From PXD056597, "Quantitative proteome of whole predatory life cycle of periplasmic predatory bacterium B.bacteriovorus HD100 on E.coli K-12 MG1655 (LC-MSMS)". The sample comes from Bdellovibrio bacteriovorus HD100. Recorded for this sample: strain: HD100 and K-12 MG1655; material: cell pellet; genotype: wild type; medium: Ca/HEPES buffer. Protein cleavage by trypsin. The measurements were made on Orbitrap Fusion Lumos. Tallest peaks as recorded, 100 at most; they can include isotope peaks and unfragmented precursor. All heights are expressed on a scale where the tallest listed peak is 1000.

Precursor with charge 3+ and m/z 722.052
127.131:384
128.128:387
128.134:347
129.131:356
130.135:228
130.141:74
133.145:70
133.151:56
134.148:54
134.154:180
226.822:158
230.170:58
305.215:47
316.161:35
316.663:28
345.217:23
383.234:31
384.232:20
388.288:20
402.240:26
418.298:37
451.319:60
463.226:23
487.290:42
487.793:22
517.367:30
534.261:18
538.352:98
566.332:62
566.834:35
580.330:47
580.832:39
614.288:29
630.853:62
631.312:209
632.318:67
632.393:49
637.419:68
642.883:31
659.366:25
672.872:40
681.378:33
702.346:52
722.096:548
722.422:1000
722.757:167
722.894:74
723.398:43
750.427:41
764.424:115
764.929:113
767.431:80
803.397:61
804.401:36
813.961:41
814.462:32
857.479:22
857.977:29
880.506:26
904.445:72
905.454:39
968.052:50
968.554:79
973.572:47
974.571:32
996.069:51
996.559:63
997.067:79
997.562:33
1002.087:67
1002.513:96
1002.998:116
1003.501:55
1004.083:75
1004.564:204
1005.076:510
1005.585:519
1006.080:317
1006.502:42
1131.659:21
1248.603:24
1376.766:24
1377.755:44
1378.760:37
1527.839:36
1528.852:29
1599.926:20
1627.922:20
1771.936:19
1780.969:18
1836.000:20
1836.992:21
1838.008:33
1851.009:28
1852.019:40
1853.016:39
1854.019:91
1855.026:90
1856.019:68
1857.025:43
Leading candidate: (+304.21)-RVENLGWTTTAPASNSR
Estimated probability: 0.99
PTMs: a TMTpro tag on the N-terminus; Molecular formula: C86[13C]7H151N27[15N]2O30; Cleavages seen: 11 of 16; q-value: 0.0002; Organism: Bdellovibrio bacteriovorus; Neutral mass: 2163.134 Da
Assignments:
* 463.226 = y4
* 534.261 = y5 +A
* 631.312 = y6 +P
* 316.161 = y6++
* 702.346 = y7 +A
* 803.397 = y8 +T
* 904.445 = y9 +T
* 1248.603 = y12 +GWT
* 345.217 = b3++ +(+304.21)-RVE
* 402.240 = b4++ +N
* 973.572 = b6 +LG
* 487.290 = b6++
* 580.330 = b7++ +W
* 630.853 = b8++ +T
* 681.378 = b9++ +T
* 614.288 = y6-NH3
* 672.872 = b9-NH3++
* 1771.936 = b14-NH3
* 305.215 = intact tag
* 127.131 = reporter ion
* 128.128 = reporter ion
* 128.134 = reporter ion
* 129.131 = reporter ion
* 130.135 = reporter ion
* 130.141 = reporter ion
* 133.145 = reporter ion
* 133.151 = reporter ion
* 134.148 = reporter ion
* 134.154 = reporter ion
* 316.663 = y6++ 13C
* 487.793 = b6++ 13C
* 580.832 = b7++ 13C
* 632.318 = y6 13C
* 804.401 = y8 13C
* 905.454 = y9 13C
* 974.571 = b6 13C
Probable second peptide in the scan: (+304.21)-LVDRPTVQANEVSK(+304.21) (3+), giving y1 451.319, b2 517.367, y2 538.352, b3 632.393, y3 637.419, y5 880.506, y10 1376.766, b11 1527.839